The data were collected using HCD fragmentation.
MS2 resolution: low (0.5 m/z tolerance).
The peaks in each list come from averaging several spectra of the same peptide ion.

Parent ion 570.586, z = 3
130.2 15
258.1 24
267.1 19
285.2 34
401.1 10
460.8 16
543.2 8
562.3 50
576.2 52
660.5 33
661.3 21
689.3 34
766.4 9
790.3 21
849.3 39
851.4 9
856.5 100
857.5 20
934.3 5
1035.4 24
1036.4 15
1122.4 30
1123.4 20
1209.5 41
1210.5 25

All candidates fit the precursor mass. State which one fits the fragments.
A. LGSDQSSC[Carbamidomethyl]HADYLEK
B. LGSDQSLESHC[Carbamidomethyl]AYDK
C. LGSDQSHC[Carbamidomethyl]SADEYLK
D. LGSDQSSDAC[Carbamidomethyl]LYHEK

Pick D, LGSDQSSDAC[Carbamidomethyl]LYHEK. The b and y ion matches total 5 for A, 3 for B, 4 for C and 9 for D.

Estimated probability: 0.99
Annotated peaks:
576.2,y_4
1209.5,y_10
849.3,y_6
689.3,y_5
1122.4,y_9
1210.5,y_10 M+1
1035.4,y_8
258.1,b_3
790.3,b_8
1123.4,y_9 M+1
460.8,y_7²⁺
1036.4,y_8 M+1